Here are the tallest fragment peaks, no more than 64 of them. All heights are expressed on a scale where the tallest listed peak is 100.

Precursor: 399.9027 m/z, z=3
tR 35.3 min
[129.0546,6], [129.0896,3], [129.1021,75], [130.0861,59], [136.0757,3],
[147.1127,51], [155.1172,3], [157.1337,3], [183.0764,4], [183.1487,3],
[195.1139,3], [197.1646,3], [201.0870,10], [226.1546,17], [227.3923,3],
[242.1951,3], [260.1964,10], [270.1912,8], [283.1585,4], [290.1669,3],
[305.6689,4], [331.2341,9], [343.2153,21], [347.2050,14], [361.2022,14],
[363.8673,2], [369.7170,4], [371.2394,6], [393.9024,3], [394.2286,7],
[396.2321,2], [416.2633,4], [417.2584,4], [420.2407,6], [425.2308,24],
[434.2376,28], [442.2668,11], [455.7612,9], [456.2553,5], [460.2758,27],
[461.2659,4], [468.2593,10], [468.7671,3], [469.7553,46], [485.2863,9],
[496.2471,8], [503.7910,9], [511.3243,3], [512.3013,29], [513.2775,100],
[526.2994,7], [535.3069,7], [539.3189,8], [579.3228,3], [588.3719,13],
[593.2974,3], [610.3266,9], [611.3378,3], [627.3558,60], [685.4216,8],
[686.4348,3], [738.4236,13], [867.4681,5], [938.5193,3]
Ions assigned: 147.1127 (y(1) +K), 260.1964 (y(2) +L), 331.2341 (y(3) +A), 460.2758 (y(4) +E), 588.3719 (y(5) +K), 685.4216 (y(6) +P), 343.2153 (y(6)++), 270.1912 (b(2) +RI), 513.2775 (b(4) +EN), 610.3266 (b(5) +P), 305.6689 (b(5)++), 738.4236 (b(6) +K), 369.7170 (b(6)++), 867.4681 (b(7) +E), 434.2376 (b(7)++), 469.7553 (b(8)++ +A), 526.2994 (b(9)++ +L), 129.1021 (y(1)-H2O), 130.0861 (y(1)-NH3), 442.2668 (y(4)-H2O), 496.2471 (b(4)-NH3), 593.2974 (b(5)-NH3), 361.2022 (b(6)-NH3++), 425.2308 (b(7)-H2O++), 242.1951 (a(2)), 371.2394 (a(3)), 485.2863 (a(4)), 393.9024 (parent-H2O+++), 394.2286 (parent-NH3+++), 183.0764 (internal EA-H2O), 201.0870 (internal EA), 226.1546 (internal PK), 539.3189 (internal PKEAL)
Proposed sequence: RIENPKEALK
Probability correct: 99%
Molecular formula: C52H92N16O16; Calculated mass: 1196.6877 Da; Intensity explained: 74%; From protein: Small ribosomal subunit protein bS1 (rpsA, Q8CWR9); Position in protein: 315-324; Protein's organism: Streptococcus pneumoniae; Neutral mass: 1196.686 Da

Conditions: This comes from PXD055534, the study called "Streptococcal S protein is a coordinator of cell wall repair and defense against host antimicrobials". The sample is from Streptococcus pneumoniae D39. The sample: strain: D39; material: cell lysate; medium: C+Y medium; time: exponential phase (OD600 0.2); extract: GFP-Trap pull-down. The proteins underwent trypsin digestion. Tandem mass spectra were obtained on Orbitrap Exploris 480.